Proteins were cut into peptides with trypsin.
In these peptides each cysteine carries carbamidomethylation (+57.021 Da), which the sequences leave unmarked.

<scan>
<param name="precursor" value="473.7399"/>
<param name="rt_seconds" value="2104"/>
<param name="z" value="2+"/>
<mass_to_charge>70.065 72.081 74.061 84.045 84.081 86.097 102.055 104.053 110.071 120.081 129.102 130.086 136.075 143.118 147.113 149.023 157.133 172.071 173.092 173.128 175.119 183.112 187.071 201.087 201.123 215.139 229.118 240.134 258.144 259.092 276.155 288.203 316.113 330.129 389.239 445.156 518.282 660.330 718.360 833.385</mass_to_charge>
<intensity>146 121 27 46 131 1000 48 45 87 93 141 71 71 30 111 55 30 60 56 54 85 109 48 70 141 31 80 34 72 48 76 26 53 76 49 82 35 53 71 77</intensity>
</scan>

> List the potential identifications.
* LDAEEIEK (0.99)

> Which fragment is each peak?
Imm-E-H2O: 84.05
Imm-K-NH3: 84.08
Imm-L/I: 86.10
Imm-E: 102.06
y1-H2O: 129.10
y1-NH3: 130.09
y1: 147.11
int AE-CO: 173.09
int DA: 187.07
int AE: 201.09
a2: 201.12
b2: 229.12
y2-H2O: 258.14
int EE: 259.09
y2: 276.16
int DAE: 316.11
int AEE: 330.13
y3: 389.24
int DAEE: 445.16
y4: 518.28
y6: 718.36
y7: 833.39

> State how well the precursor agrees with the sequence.
Expected m/z 473.7400; deviation -0.3 ppm.

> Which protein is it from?
Putative heat shock protein 70 (Hsp70) (G4V910), residues 528 to 535.